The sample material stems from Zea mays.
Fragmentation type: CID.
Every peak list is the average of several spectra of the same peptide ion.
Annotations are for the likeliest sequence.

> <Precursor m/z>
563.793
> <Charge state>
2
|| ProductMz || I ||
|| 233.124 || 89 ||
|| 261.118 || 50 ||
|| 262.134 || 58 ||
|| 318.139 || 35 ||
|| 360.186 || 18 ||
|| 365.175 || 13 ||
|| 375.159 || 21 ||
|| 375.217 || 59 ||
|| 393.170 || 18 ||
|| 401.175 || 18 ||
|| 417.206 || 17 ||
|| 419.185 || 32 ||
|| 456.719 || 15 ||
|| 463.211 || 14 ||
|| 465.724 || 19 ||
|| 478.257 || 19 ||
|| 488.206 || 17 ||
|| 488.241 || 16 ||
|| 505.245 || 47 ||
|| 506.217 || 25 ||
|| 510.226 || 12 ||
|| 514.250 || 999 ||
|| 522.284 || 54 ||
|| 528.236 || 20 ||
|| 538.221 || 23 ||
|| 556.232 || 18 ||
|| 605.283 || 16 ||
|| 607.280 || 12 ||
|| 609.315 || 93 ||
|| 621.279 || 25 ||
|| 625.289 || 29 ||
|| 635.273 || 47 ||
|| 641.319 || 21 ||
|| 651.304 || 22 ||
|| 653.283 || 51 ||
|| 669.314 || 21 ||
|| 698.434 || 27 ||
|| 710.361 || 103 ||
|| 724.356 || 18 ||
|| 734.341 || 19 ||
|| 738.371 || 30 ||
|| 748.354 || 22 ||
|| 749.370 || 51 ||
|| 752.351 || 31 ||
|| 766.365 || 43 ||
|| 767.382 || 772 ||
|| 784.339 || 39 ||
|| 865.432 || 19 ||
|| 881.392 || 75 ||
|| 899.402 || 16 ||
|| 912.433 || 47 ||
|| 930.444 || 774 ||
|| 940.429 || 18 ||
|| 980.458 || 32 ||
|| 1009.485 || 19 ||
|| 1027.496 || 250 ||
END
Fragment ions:
y9^2+	514.250
y8	930.444
y7	767.382
y9	1027.496
y6	710.361
y5	609.315
internal-PY-CO	233.124
y3	375.217
y2	262.134
y4	522.284
y7-H2O	749.370
internal-PYGTSF	653.283
internal-PY	261.118
y8-H2O	912.433
y9-H2O^2+	505.245
internal-PYG	318.139
b9	980.458
internal-PYGT	419.185
b7	752.351
internal-PYGTS	506.217
b7-H2O	734.341
y8^2+	465.724
b8	865.432
y9-H2O	1009.485
b3	360.186
a7	724.356
internal-GTSF	393.170
b4	417.206
b6	605.283
y8-H2O^2+	456.719
internal-SFLD	463.211
First choice: VPYGTSFLDK
Match probability: 0.99
Runners-up: n/a
PTMs: none
From protein: 4-hydroxy-7-methoxy-3-oxo-3,4-dihydro-2H-1,4-benzoxazin-2-yl glucoside beta-D-glucosidase 1, chloroplastic (GLU1, P49235)
Species: Zea mays